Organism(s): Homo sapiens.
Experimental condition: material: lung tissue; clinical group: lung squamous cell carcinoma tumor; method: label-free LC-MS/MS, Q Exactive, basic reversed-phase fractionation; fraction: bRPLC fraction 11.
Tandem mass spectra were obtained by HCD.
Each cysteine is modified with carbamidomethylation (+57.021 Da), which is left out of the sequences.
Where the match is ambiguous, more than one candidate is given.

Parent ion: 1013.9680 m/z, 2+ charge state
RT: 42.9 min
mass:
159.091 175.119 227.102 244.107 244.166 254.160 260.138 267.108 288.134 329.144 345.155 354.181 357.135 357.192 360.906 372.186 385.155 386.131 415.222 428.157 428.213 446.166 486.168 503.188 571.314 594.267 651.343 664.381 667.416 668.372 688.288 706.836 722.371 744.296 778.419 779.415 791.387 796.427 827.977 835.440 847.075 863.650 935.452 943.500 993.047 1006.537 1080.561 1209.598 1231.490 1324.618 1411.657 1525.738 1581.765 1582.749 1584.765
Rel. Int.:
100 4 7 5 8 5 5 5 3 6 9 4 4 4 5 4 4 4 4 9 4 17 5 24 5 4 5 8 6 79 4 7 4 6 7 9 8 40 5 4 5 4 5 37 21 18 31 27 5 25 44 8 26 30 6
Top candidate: (+43.01)-DTWGLSDEHFQPRPEAV (prob. 0.99)
Molecular formula: C89H127N25O30; Calculated mass: 2025.9181 Da; Precursor error: +1.7 ppm; From protein: Cartilage-associated protein (CRTAP, O75718)
Peak labels: 159.09 = imm W; 227.10 = internal-PE; 244.11 = internal-WG; 254.16 = internal-PR; 260.14 = internal-TW-CO; 267.11 = internal-EH; 288.13 = internal-TW; 345.16 = internal-TWG; 357.19 = internal-WGL; 415.22 = y4; 428.16 = b3-H2O; 446.17 = b3; 503.19 = b4; 571.31 = y5; 651.34 = y6-NH3; 668.37 = y6; 778.42 = y7-H2O; 791.39 = y14²⁺; 796.43 = y7; 943.50 = y8; 1080.56 = y9; 1209.60 = y10; 1231.49 = b10; 1324.62 = y11; 1411.66 = y12; 1581.77 = y14